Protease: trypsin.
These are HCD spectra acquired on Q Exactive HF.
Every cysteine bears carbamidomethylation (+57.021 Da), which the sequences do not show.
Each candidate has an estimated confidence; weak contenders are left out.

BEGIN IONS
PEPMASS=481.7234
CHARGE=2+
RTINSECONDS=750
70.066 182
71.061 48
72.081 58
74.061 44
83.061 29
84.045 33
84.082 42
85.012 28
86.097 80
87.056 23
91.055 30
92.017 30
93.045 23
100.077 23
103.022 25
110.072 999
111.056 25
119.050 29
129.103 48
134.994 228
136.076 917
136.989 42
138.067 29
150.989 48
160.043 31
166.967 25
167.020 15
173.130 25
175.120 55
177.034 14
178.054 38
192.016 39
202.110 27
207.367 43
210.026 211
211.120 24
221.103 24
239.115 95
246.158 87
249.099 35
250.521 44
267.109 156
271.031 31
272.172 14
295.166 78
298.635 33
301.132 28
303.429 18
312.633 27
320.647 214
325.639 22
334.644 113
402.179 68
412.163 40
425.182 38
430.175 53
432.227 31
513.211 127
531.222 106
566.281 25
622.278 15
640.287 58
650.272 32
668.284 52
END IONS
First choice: HEYTHYL (favoured)
Measured neutral mass: 961.432 Da
Ion assignments: 295.17 (y2), 432.23 (y3), 267.11 (b2), 430.18 (b3), 531.22 (b4), 668.28 (b5), 334.64 (b5++), 249.10 (b2-H2O), 412.16 (b3-H2O), 513.21 (b4-H2O), 650.27 (b5-H2O), 325.64 (b5-H2O++), 239.12 (a2), 402.18 (a3), 640.29 (a5), 301.13 (int(HY)), 74.06 (T immonium), 84.05 (E-H2O immonium), 86.10 (L/I immonium), 110.07 (H immonium), 136.08 (Y immonium)